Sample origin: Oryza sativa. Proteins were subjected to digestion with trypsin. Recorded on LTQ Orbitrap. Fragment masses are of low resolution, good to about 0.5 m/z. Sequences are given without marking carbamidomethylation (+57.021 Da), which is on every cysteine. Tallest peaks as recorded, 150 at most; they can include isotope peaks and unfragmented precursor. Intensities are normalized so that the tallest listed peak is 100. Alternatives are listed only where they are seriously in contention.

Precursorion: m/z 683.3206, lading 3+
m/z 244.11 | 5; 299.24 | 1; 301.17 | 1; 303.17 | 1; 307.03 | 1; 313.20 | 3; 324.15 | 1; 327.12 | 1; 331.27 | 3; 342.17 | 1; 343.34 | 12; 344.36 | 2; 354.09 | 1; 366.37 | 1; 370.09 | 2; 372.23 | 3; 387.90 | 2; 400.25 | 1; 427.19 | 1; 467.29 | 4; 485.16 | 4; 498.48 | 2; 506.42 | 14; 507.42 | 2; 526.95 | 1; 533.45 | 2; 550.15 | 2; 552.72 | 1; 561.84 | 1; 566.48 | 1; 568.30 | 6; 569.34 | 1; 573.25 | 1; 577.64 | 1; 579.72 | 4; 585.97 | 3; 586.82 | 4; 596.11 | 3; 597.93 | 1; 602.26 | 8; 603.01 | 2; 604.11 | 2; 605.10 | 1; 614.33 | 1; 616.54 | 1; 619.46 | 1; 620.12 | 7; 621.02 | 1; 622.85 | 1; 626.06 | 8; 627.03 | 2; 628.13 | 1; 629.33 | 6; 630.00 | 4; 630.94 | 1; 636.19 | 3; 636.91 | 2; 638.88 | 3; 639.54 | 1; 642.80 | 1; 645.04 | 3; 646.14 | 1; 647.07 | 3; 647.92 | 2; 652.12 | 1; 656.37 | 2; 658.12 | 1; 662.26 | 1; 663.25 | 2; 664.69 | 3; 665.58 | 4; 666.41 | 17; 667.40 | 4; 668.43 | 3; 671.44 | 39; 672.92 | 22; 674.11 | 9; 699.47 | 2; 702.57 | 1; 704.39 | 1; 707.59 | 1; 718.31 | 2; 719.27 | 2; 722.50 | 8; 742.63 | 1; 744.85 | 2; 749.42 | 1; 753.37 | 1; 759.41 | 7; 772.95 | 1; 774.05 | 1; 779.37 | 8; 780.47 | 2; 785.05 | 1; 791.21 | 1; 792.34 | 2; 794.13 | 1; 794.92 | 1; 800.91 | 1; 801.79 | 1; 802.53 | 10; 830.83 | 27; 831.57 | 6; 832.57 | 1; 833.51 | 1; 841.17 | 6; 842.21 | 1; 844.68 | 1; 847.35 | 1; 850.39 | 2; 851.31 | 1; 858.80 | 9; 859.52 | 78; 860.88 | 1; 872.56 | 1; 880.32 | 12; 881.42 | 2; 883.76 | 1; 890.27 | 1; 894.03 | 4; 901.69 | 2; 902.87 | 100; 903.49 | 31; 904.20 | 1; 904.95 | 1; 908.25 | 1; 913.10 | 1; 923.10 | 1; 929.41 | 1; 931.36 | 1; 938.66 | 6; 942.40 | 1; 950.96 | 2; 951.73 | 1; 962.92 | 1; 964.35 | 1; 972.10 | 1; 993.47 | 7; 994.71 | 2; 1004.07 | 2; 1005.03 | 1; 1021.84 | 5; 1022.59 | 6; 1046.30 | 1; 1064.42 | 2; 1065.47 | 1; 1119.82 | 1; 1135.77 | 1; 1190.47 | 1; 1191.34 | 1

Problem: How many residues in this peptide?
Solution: It contains 20 residues.

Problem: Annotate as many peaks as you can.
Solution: y7 at 759.41, y11^2+ at 629.33, y12^2+ +S at 672.92, y14^2+ +CV at 802.53, y15^2+ +G at 830.83, y16^2+ +G at 859.52, y17^2+ +S at 902.87, y18^2+ +A at 938.66, b3 +DGA at 244.11, b4 +S at 331.27, b16^2+ at 779.37, b4-18 at 313.20, b15^2+ or y13^2+ at 722.50

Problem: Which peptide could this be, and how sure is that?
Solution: DGASGGCVSVYHVGPNGWTK
ID confidence: 99%

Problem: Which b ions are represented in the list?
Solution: b3, b4 and b16.

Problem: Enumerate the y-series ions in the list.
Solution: y7, y11, y12, y14, y15, y16, y17 and y18.